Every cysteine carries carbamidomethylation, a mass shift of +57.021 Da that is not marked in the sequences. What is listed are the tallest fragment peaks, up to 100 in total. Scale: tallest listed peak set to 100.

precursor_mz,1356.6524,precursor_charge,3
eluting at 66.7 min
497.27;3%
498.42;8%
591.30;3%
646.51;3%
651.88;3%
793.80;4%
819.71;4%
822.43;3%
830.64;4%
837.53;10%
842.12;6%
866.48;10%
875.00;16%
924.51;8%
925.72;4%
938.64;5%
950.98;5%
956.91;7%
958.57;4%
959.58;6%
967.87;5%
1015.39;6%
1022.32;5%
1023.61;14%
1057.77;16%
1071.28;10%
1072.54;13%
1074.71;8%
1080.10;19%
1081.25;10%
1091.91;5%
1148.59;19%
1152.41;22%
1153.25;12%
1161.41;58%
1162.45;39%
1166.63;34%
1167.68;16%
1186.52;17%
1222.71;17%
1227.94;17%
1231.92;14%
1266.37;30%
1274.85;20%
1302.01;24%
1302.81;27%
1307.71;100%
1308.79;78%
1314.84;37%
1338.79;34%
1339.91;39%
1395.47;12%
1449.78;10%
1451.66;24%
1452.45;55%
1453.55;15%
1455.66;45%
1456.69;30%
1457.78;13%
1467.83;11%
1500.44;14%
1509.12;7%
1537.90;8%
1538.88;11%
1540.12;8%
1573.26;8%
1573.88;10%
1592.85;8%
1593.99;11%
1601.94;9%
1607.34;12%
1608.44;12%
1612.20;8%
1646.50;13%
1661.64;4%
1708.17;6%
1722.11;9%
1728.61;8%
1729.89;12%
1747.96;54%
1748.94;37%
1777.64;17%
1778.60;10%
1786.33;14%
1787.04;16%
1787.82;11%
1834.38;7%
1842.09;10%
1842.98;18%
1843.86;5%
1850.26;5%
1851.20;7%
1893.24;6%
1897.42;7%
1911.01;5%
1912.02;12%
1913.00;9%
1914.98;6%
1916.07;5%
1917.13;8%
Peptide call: [Acetyl]-AKEWGYASHNGPDHWHELYPIAKGDNQSPIELHTK
How sure: confident, 98%
PTMs: acetylation on the N-terminus | Formula: C184H263N51O55 | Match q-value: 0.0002 | Order not shown by the fragments: A1-Y6, A7-H9, G11-D13, W15-H16, E17-Y19, P20-I21, A22-K23, G24-D25, N26-Q27, P29-E31, L32-K35
Matched peaks:
498.42: y4
837.53: y7
924.51: y8
958.57: b16++
1072.54: b9
1148.59: y10-H2O
1161.41: b19++
1166.63: y10
1167.68: y10 13C
1186.52: b10
1266.37: b21++
1338.79: y12
1449.78: y13-NH3
1451.66: b25++
1455.66: b13
1456.69: b13 13C
1537.90: y14
1592.85: b14
1601.94: y28-H2O++
1607.34: b28-H2O++
1646.50: y29++
1729.89: y16-H2O
1747.96: y16
1748.94: y16 13C

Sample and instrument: The runs appear to be MaxQuant result tables from an Orbitrap Elite acquisition labelled 'Sol', possibly a soluble fraction, numbered 2 to 6. The peptides come from proteins digested with trypsin. Expect fragment mass errors of up to 0.5 m/z.